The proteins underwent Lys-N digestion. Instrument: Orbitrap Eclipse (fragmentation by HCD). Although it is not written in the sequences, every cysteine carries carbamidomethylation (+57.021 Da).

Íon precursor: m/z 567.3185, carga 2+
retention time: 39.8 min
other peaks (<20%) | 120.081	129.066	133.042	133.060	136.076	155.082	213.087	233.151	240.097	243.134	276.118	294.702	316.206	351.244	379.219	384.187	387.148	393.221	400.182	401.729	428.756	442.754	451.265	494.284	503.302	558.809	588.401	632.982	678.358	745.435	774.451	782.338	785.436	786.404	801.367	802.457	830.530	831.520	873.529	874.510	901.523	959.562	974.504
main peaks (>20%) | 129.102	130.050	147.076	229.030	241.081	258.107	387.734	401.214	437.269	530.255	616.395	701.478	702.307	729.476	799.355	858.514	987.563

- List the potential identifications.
  KRAFLIEEQ
Certainty: 99%

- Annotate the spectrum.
    120.081 immonium F
  129.066 y1-H2O
  130.050 y1-NH3
  147.076 y1
  258.107 y2-H2O
  276.118 y2
  387.148 y3-H2O
  494.284 b8^2
  503.302 b4
  558.809 parent-NH3^2
  588.401 a5
  616.395 b5
  701.478 a6
  729.476 b6
  858.514 b7
  959.562 a8
  987.563 b8

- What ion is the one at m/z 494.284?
  The peak at m/z 494.284 comes from b8^2, that is, the first 8 residues (KRAFLIEE), charge 2+.

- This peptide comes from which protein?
  Large ribosomal subunit protein eL34 (RPL34, P49207), residues 92 to 100.